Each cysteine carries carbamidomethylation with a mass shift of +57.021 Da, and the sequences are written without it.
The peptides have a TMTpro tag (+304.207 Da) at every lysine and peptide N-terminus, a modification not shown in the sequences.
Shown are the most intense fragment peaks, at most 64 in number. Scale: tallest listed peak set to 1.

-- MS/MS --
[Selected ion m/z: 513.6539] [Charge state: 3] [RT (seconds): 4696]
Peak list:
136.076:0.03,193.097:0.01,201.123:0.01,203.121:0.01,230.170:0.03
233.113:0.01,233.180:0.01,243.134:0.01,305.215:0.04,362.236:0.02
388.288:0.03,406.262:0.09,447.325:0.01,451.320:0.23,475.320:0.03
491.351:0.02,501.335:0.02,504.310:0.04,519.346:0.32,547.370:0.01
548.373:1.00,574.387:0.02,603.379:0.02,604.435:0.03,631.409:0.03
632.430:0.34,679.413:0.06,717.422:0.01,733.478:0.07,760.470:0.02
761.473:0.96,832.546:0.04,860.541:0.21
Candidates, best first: {"TLIEVMPK": "firm, 99%"}
Modified residues: only the fixed ones
Theoretical neutral mass: 1537.9399 Da
Error: -0.0 ppm
Cleavages seen: 7 of 7
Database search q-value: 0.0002
Taxon: Rattus norvegicus
Annotation: 451.320 = y1, 548.373 = y2, 679.413 = y3, 406.262 = b1, 519.346 = b2, 632.430 = b3, 761.473 = b4, 860.541 = b5, 760.470 = y4-H2O, 501.335 = b2-H2O, 491.351 = a2, 604.435 = a3, 733.478 = a4, 832.546 = a5, 243.134 = IE internal, 305.215 = tag ion

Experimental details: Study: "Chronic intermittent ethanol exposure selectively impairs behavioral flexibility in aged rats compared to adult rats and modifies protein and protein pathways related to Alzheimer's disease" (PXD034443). Source species: Rattus norvegicus. Proteins were subjected to digestion with trypsin. Recorded on Q Exactive HF.